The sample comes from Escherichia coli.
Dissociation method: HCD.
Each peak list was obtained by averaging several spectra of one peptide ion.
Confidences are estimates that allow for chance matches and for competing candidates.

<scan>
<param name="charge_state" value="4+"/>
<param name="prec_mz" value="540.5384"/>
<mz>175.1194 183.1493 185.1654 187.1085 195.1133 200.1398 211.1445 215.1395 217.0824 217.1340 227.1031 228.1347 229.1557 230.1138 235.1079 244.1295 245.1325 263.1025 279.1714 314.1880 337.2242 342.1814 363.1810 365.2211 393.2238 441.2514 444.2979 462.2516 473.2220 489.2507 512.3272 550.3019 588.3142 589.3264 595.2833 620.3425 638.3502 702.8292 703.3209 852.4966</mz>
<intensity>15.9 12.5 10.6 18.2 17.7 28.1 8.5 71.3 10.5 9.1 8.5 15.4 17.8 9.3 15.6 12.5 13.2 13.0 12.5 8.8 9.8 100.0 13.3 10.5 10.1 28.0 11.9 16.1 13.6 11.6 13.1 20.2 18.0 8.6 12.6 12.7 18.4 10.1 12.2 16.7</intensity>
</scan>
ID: VLKFPEVQMHEILSDFAR
Confidence in the match: 60%
Lower-ranked matches: nothing close
Peak annotations:
175.1194,y1 +R
393.2238,y3 +FA
595.2833,y5 +SD
363.1810,y9+++
185.1654,a2